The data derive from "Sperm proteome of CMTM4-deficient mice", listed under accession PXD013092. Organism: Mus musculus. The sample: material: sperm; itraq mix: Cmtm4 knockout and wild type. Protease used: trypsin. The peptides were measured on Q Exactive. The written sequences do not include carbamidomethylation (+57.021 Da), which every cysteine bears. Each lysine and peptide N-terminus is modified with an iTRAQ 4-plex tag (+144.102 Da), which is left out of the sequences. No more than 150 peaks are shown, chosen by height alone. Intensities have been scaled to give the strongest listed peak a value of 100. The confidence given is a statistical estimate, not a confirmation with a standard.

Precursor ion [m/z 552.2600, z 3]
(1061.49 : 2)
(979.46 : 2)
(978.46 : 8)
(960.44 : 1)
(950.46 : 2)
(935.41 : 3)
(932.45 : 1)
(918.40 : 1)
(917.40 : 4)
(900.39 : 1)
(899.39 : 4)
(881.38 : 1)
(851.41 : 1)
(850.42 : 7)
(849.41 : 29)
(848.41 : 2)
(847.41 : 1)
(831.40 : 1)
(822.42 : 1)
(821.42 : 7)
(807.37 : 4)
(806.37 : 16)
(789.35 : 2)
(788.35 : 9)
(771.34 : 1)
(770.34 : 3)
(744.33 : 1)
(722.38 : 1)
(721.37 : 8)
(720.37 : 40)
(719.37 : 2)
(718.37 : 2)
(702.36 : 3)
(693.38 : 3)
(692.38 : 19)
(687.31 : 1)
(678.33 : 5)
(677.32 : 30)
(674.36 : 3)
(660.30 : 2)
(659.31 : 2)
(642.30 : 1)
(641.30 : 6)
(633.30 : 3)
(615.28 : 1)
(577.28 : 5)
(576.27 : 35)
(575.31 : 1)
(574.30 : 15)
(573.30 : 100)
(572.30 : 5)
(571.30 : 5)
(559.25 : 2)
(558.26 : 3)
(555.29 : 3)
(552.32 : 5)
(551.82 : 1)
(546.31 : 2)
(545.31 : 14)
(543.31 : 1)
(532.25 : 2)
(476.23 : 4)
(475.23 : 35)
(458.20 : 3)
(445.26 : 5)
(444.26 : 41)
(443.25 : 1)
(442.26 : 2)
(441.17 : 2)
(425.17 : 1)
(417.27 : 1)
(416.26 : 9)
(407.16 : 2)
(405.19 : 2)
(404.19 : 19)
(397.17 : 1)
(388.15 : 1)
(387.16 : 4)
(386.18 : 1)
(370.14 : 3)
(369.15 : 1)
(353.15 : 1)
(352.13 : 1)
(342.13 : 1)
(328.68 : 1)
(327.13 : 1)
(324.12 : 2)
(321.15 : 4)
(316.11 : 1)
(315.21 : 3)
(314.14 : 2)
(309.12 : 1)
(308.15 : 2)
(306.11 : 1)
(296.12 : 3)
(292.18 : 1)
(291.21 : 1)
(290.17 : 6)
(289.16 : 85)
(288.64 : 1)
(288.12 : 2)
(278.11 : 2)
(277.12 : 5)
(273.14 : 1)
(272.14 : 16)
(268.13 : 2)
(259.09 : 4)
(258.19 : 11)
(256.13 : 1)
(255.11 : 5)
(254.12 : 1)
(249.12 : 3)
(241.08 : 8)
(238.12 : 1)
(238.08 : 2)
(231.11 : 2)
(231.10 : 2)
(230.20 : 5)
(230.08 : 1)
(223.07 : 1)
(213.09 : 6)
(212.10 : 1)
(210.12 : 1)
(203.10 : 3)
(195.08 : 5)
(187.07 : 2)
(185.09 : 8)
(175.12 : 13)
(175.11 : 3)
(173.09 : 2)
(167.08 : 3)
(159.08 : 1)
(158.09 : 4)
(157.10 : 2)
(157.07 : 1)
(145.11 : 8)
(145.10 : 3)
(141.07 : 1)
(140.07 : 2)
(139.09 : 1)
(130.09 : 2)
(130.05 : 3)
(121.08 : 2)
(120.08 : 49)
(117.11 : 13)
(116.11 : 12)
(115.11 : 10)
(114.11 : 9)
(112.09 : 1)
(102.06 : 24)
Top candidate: LGEEFEETTADNR
ID confidence: confident
Elemental formula: C66[13C]3H107N18[15N]O28
Monoisotopic mass: 1653.7604 Da
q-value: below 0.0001
Order taken from the database: none
Interpreted peaks:
m/z 102.06: imm E
m/z 112.09: imm R-NH3
m/z 114.11: reporter ion
m/z 115.11: reporter ion
m/z 116.11: reporter ion
m/z 117.11: reporter ion
m/z 120.08: imm F
m/z 121.08: imm F isotope
m/z 145.10: int(TA-CO)
m/z 145.11: tag ion
m/z 158.09: y1-NH3
m/z 159.08: int(GE-CO)
m/z 173.09: int(TA)
m/z 175.11: int(TT-CO)
m/z 175.12: y1
m/z 185.09: int(TT-H2O)
m/z 187.07: int(GE)
m/z 203.10: int(TT)
m/z 213.09: int(ET-H2O)
m/z 230.08: int(DN)
m/z 230.20: a1
m/z 231.10: int(ET)
m/z 238.12: y4^2+
m/z 241.08: int(EE-H2O)
m/z 249.12: int(EF-CO)
m/z 258.19: b1
m/z 259.09: int(EE)
m/z 272.14: y2-NH3
m/z 273.14: y2-NH3 isotope
m/z 277.12: int(EF)
m/z 288.12: int(TAD)
m/z 288.64: y5^2+
m/z 289.16: y2
m/z 290.17: y2 isotope
m/z 315.21: b2
m/z 316.11: int(GEE)
m/z 386.18: y3-H2O
m/z 387.16: y3-NH3
m/z 404.19: y3
m/z 405.19: y3 isotope
m/z 416.26: a3
m/z 417.27: a3 isotope
m/z 444.26: b3
m/z 445.26: b3 isotope
m/z 458.20: y4-NH3
m/z 475.23: y4
m/z 476.23: y4 isotope
m/z 545.31: a4
m/z 546.31: a4 isotope
m/z 555.29: b4-H2O
m/z 558.26: y5-H2O
m/z 559.25: y5-NH3
m/z 573.30: b4
m/z 574.30: b4 isotope
m/z 575.31: b4 2nd isotope
m/z 576.27: y5
m/z 577.28: y5 isotope
m/z 659.31: y6-H2O
m/z 660.30: y6-NH3
m/z 677.32: y6
m/z 678.33: y6 isotope
m/z 692.38: a5
m/z 693.38: a5 isotope
m/z 702.36: b5-H2O
m/z 720.37: b5
m/z 721.37: b5 isotope
m/z 722.38: b5 2nd isotope
m/z 788.35: y7-H2O
m/z 789.35: y7-H2O isotope
m/z 806.37: y7
m/z 807.37: y7 isotope
m/z 821.42: a6
m/z 822.42: a6 isotope
m/z 831.40: b6-H2O
m/z 849.41: b6
m/z 850.42: b6 isotope
m/z 851.41: b6 2nd isotope
m/z 917.40: y8-H2O
m/z 918.40: y8-H2O isotope
m/z 935.41: y8
m/z 950.46: a7
m/z 960.44: b7-H2O
m/z 978.46: b7
m/z 979.46: b7 isotope
m/z 1061.49: b8-H2O